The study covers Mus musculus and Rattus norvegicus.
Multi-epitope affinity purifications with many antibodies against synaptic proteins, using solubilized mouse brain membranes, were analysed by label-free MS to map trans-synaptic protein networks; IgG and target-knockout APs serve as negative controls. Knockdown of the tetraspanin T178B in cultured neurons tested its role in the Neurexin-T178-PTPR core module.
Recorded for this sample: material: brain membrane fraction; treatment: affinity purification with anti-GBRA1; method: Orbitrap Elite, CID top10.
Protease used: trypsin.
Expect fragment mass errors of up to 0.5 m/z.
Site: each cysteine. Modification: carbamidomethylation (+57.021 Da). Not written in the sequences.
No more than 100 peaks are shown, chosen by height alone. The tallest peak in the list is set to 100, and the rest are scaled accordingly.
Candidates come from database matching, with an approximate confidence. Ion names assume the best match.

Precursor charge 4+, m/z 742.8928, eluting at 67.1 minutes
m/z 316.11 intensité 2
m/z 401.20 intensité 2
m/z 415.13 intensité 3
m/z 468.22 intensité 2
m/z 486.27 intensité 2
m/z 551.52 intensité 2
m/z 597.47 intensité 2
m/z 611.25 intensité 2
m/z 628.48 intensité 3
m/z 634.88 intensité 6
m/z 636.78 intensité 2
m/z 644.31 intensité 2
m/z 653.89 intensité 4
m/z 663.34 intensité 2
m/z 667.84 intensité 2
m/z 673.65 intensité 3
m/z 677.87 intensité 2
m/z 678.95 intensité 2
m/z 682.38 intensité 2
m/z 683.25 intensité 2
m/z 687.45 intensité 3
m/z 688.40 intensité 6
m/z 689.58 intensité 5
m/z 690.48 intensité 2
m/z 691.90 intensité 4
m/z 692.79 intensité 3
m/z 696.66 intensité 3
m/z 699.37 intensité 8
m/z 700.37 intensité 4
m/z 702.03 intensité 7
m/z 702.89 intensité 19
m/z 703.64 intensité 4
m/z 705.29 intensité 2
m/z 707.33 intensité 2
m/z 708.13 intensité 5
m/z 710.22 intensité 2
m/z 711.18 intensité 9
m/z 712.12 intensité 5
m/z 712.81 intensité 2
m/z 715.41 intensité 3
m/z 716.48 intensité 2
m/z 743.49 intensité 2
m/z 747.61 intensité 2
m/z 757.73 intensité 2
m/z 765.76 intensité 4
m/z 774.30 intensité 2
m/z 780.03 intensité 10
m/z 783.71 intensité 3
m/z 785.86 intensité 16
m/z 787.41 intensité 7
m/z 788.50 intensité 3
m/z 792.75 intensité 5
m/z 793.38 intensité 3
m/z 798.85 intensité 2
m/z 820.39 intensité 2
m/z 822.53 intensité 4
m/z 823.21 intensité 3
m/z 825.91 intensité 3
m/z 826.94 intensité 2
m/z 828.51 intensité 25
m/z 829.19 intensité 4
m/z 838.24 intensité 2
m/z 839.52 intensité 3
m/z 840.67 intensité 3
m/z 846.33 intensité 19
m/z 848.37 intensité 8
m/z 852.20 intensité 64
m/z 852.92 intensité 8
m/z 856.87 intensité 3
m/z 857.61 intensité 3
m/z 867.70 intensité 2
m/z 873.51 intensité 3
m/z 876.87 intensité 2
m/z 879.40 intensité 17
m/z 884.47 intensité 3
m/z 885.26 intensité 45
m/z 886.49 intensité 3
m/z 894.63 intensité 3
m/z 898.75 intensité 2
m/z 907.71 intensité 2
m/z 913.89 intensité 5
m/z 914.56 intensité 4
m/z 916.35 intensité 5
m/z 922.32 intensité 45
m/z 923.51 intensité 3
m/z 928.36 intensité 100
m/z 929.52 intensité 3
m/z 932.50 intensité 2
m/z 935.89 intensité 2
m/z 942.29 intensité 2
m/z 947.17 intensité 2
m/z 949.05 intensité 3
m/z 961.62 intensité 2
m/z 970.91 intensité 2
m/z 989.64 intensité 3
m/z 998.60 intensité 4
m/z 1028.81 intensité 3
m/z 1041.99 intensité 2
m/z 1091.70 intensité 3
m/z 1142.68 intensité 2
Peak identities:
- 928.36: y25 3+
- 852.20: y23 3+
- 922.32: y25-H2O 3+
- 885.26: y24 3+
- 828.51: y22 3+
- 846.33: y23-H2O 3+
- 702.89: y13-NH3 2+ or y13-H2O 2+
- 879.40: b16-H2O 2+ or y24-H2O 3+
- 785.86: y21 3+
- 780.03: y21-H2O 3+ or b22 3+
- 711.18: b7-H2O or y13 2+
- 699.37: y18 3+
- 787.41: y7
- 688.40: y6
- 873.51: b9
- 415.13: b4
- 788.50: y7 iso1
- 316.11: b3
- 401.20: y3
Call: SVEVAQDGSRLNQYDLLGHVVGTEIIR
Posterior probability: 99%
PTMs: none; Calculated mass: 2967.5414 Da; Backbone bonds with an ion: 9 of 26; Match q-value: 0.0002; Neutral mass: 2967.542 Da